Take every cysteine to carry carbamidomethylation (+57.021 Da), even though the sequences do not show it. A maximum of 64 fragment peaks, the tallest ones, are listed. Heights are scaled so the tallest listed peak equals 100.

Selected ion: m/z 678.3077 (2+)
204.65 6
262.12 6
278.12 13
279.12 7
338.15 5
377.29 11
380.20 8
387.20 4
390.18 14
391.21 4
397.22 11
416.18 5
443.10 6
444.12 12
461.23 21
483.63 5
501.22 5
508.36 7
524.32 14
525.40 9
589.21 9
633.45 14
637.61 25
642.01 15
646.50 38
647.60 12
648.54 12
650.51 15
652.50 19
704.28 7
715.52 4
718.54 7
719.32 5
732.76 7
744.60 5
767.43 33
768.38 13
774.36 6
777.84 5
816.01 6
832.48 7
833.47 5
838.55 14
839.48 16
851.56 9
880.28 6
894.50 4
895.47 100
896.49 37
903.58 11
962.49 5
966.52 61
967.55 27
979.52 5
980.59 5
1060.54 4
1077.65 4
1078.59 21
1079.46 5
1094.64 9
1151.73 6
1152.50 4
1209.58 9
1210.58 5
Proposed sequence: M(ox)GGQAGADQFVMK
Conf.: very strong
Molecular formula: C56H90N16O19S2 | Monoisotopic mass: 1354.6010 Da | Error: -0.1 ppm | Backbone bonds with an ion: 11 of 12 | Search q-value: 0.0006 | Measured neutral mass: 1354.601 Da
Marked peaks:
* 262.12 = b(3)
* 278.12 = y(2)
* 377.29 = y(3)
* 390.18 = b(4)
* 391.21 = b(4) iso1
* 443.10 = b(5)-H2O
* 444.12 = b(5)-NH3
* 461.23 = b(5)
* 501.22 = b(6)-NH3
* 524.32 = y(4)
* 589.21 = b(7)
* 652.50 = y(5)
* 704.28 = b(8)
* 767.43 = y(6)
* 768.38 = y(6) iso1
* 832.48 = b(9)
* 838.55 = y(7)
* 895.47 = y(8)
* 896.49 = y(8) iso1
* 962.49 = b(10)-NH3
* 966.52 = y(9)
* 967.55 = y(9) iso1
* 979.52 = b(10)
* 1060.54 = b(11)-H2O
* 1078.59 = b(11)
* 1079.46 = b(11) iso1
* 1094.64 = y(10)
* 1151.73 = y(11)
* 1209.58 = b(12)
* 1210.58 = b(12) iso1

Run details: The sample comes from Arabidopsis thaliana. Proteins were proteolysed with trypsin. The peptides were measured on LTQ Orbitrap Velos. Fragment tolerance: 0.5 m/z.